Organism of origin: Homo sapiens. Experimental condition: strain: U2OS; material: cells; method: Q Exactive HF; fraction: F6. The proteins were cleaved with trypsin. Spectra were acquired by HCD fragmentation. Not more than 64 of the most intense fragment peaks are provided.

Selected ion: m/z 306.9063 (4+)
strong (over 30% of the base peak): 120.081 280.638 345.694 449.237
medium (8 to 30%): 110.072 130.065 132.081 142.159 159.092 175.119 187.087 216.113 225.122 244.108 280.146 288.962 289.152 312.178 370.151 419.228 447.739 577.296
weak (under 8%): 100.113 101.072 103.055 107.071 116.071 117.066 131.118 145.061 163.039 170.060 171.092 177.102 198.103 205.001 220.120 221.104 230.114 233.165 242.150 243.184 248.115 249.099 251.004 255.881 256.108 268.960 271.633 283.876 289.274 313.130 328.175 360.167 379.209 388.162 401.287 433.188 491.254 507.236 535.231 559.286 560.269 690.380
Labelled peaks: 175.12 is y1 +R | 312.18 is y2 +H | 449.24 is y3 +H | 225.12 is y3^2+ | 577.30 is y4 +Q | 289.15 is y4^2+ | 690.38 is y5 +I | 345.69 is y5^2+ | 419.23 is y6^2+ +F | 447.74 is y7^2+ +G | 491.25 is y8^2+ +S | 244.11 is b2 +GW | 388.16 is b4 +SG | 535.23 is b5 +F | 559.29 is y4-H2O | 560.27 is y4-NH3 | 280.64 is y4-NH3^2+ | 313.13 is b3-H2O | 370.15 is b4-H2O | 216.11 is a2 | 360.17 is a4 | 507.24 is a5 | 117.07 is internal SG-CO | 145.06 is internal SG | 242.15 is internal IQ | 379.21 is internal IQH | 101.07 is imm. Q | 110.07 is imm. H | 120.08 is imm. F | 159.09 is imm. W
Candidates: {"GWSGFIQHHR": "99%"}
Chemical formula: C56H77N19O13
Monoisotopic mass: 1223.5948 Da
Mass error: +1.0 ppm
Cleavages seen: 8 of 9
Source protein: Zinc finger protein GLI4 (GLI4, P10075)
Organism: Homo sapiens
Neutral mass: 1223.596 Da